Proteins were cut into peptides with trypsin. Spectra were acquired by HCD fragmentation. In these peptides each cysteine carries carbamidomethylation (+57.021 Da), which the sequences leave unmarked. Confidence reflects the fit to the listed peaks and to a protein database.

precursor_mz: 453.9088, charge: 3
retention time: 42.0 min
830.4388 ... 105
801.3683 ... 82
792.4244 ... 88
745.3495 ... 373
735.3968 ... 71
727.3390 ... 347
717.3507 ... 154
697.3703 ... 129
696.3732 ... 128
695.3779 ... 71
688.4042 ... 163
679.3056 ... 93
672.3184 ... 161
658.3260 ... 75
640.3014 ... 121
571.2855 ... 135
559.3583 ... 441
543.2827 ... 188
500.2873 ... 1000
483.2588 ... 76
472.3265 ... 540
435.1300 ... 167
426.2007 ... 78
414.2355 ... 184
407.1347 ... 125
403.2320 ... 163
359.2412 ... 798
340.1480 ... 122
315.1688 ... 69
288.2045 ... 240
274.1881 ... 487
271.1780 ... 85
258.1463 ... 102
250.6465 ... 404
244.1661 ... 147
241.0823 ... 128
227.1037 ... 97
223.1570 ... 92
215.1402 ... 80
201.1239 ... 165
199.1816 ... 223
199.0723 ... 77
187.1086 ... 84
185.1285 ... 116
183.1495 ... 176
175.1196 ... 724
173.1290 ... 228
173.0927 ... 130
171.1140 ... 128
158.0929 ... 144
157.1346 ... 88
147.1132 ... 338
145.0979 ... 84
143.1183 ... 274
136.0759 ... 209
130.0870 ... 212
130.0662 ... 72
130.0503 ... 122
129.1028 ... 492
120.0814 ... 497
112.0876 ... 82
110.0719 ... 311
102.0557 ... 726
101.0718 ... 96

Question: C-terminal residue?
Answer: R, arginine.

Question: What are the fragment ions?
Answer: 175.1196 [y1 +R]; 288.2045 [y2 +L]; 359.2412 [y3 +A]; 472.3265 [y4 +L]; 559.3583 [y5 +S]; 688.4042 [y6 +E]; 315.1688 [b3 +KAD]; 414.2355 [b4 +V]; 543.2827 [b5 +E]; 672.3184 [b6 +E]; 801.3683 [b7 +E]; 158.0929 [y1-NH3]; 271.1780 [y2-NH3]; 102.0557 [immonium E]; 112.0876 [immonium R-NH3]

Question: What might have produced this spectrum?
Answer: KADVEEESLALR (prob. 0.99)

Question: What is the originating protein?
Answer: Proliferation marker protein Ki-67 (MKI67, P46013), residues 2245 to 2256.

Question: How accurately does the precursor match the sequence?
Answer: Error +0.3 ppm vs. calculated m/z 453.9087.

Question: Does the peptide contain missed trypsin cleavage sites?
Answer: The missed-cleavage count is 1, with no cut after K1.